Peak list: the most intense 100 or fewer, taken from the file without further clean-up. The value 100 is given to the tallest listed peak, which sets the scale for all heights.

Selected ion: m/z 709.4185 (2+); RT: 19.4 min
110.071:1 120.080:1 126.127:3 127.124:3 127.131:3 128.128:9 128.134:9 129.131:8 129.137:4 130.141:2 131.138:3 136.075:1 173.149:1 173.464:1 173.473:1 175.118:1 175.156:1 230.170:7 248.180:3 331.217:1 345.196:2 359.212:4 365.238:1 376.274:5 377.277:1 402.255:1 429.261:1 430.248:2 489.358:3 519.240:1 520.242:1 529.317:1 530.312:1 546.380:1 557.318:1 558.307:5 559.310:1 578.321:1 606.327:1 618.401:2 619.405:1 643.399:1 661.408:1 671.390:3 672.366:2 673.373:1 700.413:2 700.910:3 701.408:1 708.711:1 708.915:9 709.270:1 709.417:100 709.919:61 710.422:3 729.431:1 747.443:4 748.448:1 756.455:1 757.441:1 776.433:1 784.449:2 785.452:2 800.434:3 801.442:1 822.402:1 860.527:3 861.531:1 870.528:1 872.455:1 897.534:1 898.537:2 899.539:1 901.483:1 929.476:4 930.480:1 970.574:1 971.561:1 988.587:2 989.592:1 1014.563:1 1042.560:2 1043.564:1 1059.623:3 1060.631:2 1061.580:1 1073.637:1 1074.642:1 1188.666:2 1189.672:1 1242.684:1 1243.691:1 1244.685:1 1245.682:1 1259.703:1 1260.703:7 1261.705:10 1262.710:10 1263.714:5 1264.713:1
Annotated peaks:
m/z 376.27: y1
m/z 489.36: y2
m/z 618.40: y3
m/z 747.44: y4
m/z 860.53: y5
m/z 988.59: y6
m/z 1059.62: y7
m/z 530.31: y7²⁺
m/z 359.21: b1
m/z 430.25: b2
m/z 558.31: b3
m/z 671.39: b4
m/z 800.43: b5
m/z 929.48: b6
m/z 1042.56: b7
m/z 729.43: y4-H2O
m/z 970.57: y6-H2O
m/z 971.56: y6-NH3
m/z 331.22: a1
m/z 402.26: a2
m/z 643.40: a4
m/z 901.48: a6
m/z 1014.56: a7
m/z 700.41: prec-H2O²⁺
m/z 700.91: prec-NH3²⁺
m/z 709.42: prec²⁺
m/z 230.17: whole tag
m/z 126.13: reporter
m/z 127.12: reporter
m/z 127.13: reporter
m/z 128.13: reporter
m/z 128.13: reporter
m/z 129.13: reporter
m/z 129.14: reporter
m/z 130.14: reporter
m/z 131.14: reporter
m/z 377.28: y1 M+1
m/z 559.31: b3 M+1
m/z 619.41: y3 M+1
m/z 701.41: prec-NH3²⁺ M+1
m/z 709.92: prec²⁺ M+1
m/z 710.42: prec²⁺ M+2
m/z 748.45: y4 M+1
m/z 801.44: b5 M+1
m/z 861.53: y5 M+1
m/z 930.48: b6 M+1
m/z 989.59: y6 M+1
m/z 1043.56: b7 M+1
m/z 1060.63: y7 M+1
Suggested sequence: [TMT6plex]-EAQIEELK[TMT6plex]
Posterior probability: 99%
Other possibilities: none close
Theoretical neutral mass: 1416.8230 Da; Explained intensity: 78%; Cleavages seen: 7 of 7; Precursor neutral mass: 1416.822 Da

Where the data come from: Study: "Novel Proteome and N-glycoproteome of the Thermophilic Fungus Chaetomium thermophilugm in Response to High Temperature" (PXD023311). Sampled organism(s): Thermochaetoides thermophila. Conditions of this sample: strain: CGMCC 3.17990; material: mycelium; medium: CCM medium; time: 3 days growth; temperature: 30, 50 and 55 °C mixed in one TMT set; fraction: 5. Protease used: trypsin. Fragmentation by HCD; spectra measured on Q Exactive Plus.